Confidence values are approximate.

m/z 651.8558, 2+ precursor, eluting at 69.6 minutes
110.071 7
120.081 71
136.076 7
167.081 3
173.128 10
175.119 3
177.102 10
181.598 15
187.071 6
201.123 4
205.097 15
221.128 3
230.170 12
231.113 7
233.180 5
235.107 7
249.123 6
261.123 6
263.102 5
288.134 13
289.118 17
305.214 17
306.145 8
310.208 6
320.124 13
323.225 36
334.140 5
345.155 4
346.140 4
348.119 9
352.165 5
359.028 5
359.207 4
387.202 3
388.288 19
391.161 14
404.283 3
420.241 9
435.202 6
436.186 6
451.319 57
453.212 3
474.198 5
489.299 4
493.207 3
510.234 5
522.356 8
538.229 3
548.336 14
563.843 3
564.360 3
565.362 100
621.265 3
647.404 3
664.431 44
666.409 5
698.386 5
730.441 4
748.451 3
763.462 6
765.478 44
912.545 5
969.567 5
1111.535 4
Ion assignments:
451.319,y1 +K[+304.2071]
565.362,y2 +N
664.431,y3 +V
765.478,y4 +T
912.545,y5 +F
969.567,y6 +G
187.071,b2 +AD
334.140,b3 +F
391.161,b4 +G
538.229,b5 +F
548.336,y2-NH3
647.404,y3-NH3
748.451,y4-NH3
621.265,b6-H2O
306.145,a3
510.234,a5
173.128,internal TV-CO
177.102,internal FG-CO
201.123,internal TV
205.097,internal FG
221.128,internal FT-CO
231.113,internal FT-H2O
235.107,internal DF-CO
249.123,internal FT
263.102,internal DF
320.124,internal DFG
352.165,internal FGF
453.212,internal FGFT
120.081,F immonium
305.214,tag ion
Assignment: ADFGFTVNK[+304.2071]
Conf.: 0.99
Not ruled out: none found
Mods: a TMTpro tag on K9 | Formula: C54[13C]7H92N12[15N]2O17 | Theoretical neutral mass: 1301.6940 Da | Mass error: +2.3 ppm | Intensity explained: 67% | Source protein: Sarcosine dehydrogenase, mitochondrial (Sardh, Q99LB7) | Taxon: Mus musculus | Neutral mass: 1301.697 Da

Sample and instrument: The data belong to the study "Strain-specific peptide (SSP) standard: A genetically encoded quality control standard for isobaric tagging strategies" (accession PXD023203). This one is from Mus musculus. Experimental condition: material: liver; mixed channels: liver from 8 mouse strains (129S1/SvImJ, A/J, C57BL/6J, CAST/EiJ, NOD/ShiLtJ, NZO/HlLtJ, PWK/PhJ, WSB/EiJ). Proteins were proteolysed with trypsin. Which instrument and fragmentation? Orbitrap Eclipse and HCD.